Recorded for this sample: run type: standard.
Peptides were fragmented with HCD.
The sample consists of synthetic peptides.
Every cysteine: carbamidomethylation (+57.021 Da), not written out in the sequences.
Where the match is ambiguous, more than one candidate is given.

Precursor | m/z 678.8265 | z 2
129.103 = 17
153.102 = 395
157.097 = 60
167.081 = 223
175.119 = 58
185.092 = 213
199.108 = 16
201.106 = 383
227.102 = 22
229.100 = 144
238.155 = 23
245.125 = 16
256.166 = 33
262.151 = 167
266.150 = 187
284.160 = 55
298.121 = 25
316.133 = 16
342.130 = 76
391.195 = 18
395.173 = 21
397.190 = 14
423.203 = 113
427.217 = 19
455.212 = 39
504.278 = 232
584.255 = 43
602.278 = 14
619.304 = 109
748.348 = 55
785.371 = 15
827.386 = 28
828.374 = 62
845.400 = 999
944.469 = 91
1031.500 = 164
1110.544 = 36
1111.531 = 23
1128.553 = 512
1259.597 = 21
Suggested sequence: PMPSVPEDLESR - 99%
Mods: none
Formula: C57H93N15O21S
Calculated monoisotopic mass: 1355.6391 Da
Neutral mass: 1355.638 Da
Stretches of unproven order: none
Ions assigned: 845.400 -> y7 | 1128.553 -> y10 | 201.106 -> a2 | 504.278 -> y4 | 167.081 -> internal PS-H2O | 185.092 -> internal PS | 266.150 -> internal PSV-H2O | 262.151 -> y2 | 1031.500 -> y9 | 229.100 -> b2 | 423.203 -> y7^2+ | 619.304 -> y5 | 944.469 -> y8 | 342.130 -> internal PED | 828.374 -> y7-NH3 | 157.097 -> internal PS-CO | 175.119 -> y1 | 284.160 -> internal PSV | 748.348 -> y6 | 584.255 -> internal PEDLE | 455.212 -> internal PEDL | 1110.544 -> y10-H2O | 827.386 -> y7-H2O | 298.121 -> internal MPS-H2O | 1111.531 -> y10-NH3 | 227.102 -> internal PE | 395.173 -> b4-H2O | 1259.597 -> y11 | 391.195 -> y3 | 245.125 -> y2-NH3 | 199.108 -> internal PE-CO | 316.133 -> internal MPS | 602.278 -> y5-NH3